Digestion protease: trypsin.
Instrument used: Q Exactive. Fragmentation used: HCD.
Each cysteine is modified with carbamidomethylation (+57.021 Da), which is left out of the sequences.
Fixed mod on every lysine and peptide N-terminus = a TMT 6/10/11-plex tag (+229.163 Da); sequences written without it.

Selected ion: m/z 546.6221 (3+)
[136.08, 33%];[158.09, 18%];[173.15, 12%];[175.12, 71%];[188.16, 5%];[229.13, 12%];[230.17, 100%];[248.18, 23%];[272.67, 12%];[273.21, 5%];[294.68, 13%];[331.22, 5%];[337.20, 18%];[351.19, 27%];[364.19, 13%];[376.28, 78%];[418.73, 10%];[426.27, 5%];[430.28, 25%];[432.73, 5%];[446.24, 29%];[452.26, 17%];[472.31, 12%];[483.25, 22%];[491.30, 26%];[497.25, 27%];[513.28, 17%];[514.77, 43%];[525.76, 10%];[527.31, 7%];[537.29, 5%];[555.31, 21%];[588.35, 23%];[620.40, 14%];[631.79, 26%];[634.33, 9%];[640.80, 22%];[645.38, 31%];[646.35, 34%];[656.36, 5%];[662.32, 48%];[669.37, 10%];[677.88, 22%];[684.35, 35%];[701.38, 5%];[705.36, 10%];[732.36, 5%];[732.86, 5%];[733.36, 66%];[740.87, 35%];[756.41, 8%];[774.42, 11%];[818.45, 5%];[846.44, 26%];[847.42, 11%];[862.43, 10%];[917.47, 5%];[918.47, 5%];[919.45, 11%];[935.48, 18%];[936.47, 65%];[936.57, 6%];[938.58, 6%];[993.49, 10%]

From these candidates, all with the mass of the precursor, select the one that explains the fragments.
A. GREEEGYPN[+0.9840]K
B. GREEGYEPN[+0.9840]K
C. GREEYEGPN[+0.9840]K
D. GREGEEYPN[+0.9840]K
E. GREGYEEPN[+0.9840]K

(C)

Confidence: 99%
Fragment assignments: 230.17 [intact tag] | 376.28 [y1] | 684.35 [b4-NH3] | 136.08 [Imm-Y] | 645.38 [y4] | 351.19 [b4^2+] | 497.25 [b6^2+] | 631.79 [b9^2+] | 491.30 [y2] | 588.35 [y3] | 555.31 [b3-NH3] | 294.68 [y3^2+] | 774.42 [y5] | 525.76 [b7^2+] | 993.49 [b6] | 756.41 [y5-H2O] | 426.27 [b2-NH3] | 432.73 [b5^2+] | 701.38 [b4]